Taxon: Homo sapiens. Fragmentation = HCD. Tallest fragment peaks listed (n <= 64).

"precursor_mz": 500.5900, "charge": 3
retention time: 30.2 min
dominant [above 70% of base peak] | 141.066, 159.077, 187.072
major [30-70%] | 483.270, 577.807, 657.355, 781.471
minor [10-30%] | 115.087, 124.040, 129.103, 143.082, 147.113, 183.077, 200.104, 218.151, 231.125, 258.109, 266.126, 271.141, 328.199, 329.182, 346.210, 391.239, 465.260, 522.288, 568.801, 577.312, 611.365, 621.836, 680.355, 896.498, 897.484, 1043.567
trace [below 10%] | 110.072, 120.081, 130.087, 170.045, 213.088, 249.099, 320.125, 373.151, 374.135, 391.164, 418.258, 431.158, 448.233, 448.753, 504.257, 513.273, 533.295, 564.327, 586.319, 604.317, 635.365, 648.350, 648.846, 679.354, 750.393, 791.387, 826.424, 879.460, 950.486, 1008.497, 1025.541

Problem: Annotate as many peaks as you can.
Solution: 147.113 is y1 +K; 218.151 is y2 +A; 346.210 is y3 +Q; 483.270 is y4 +H; 611.365 is y5 +K; 781.471 is y7 +GL; 391.239 is y7++; 896.498 is y8 +D; 448.753 is y8++; 1043.567 is y9 +F; 522.288 is y9++; 586.319 is y10++ +Q; 621.836 is y11++ +A; 657.355 is y12++ +A; 187.072 is b2 +GE; 258.109 is b3 +A; 129.103 is y1-H2O; 130.087 is y1-NH3; 328.199 is y3-H2O; 329.182 is y3-NH3; 465.260 is y4-H2O; 577.312 is y10-H2O++; 577.807 is y10-NH3++; 648.350 is y12-H2O++; 648.846 is y12-NH3++; 159.077 is a2; 115.087 is internal-AA-CO; 143.082 is internal-AA; 200.104 is internal-AQ; 266.126 is internal-HQ; 271.141 is internal-AAQ; 320.125 is internal-FDG; 391.164 is internal-QFD; 110.072 is imm H; 120.081 is imm F

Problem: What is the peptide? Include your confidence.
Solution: GEAAQFDGLKHQAK (0.90)

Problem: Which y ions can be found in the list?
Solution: y1, y2, y3, y4, y5, y7, y8, y9, y10, y11 and y12.

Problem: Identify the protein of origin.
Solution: Protein-arginine deiminase type-1 (PADI1, Q9ULC6), residues 511 to 524.

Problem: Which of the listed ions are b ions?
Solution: b2 and b3.